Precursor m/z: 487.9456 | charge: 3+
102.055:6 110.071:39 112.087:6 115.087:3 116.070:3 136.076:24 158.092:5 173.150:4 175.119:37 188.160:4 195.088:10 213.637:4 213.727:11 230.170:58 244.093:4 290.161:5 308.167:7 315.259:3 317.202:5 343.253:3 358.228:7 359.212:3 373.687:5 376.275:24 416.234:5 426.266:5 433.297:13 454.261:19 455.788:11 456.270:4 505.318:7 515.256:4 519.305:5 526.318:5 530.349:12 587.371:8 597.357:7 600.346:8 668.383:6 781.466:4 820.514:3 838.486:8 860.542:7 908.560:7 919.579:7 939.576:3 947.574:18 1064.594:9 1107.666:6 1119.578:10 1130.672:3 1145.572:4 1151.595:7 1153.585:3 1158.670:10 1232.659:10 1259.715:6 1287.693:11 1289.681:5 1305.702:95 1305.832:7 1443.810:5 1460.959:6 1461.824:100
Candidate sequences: {"[+229.1629]-IC[+57.0215]K[+229.1629]SPNER": "good"}
Mods: a TMT 6/10/11-plex tag on the N-terminus, carbamidomethylation on C2 and a TMT 6/10/11-plex tag on K3
Elemental formula: C56[13C]8H110N16[15N]2O18S
Intensity explained: 37%
Backbone bonds with an ion: 5 of 7
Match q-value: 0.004
Organism: Homo sapiens
Interpreted peaks: y(1) at 175.119, y(4) at 515.256, y(7) at 1119.578, b(1) at 343.253, b(3) at 860.542, b(4) at 947.574, b(6) at 1158.670, y(1)-17 at 158.092, a(1) at 315.259, a(4) at 919.579, a(6) at 1130.672, precursor at 1461.824, imm E at 102.055, imm R-17 at 112.087, tag ion at 230.170

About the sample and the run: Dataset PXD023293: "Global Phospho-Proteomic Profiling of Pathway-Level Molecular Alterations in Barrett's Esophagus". The sample was taken from Homo sapiens. Sample details: material: esophageal biopsy; multiplexed: Barrett's esophagus, paired adjacent normal and non-Barrett's control biopsies. Proteolysis was carried out with trypsin. The instrument used was Q Exactive HF-X. Note that fragments of known charge are reported as if singly charged.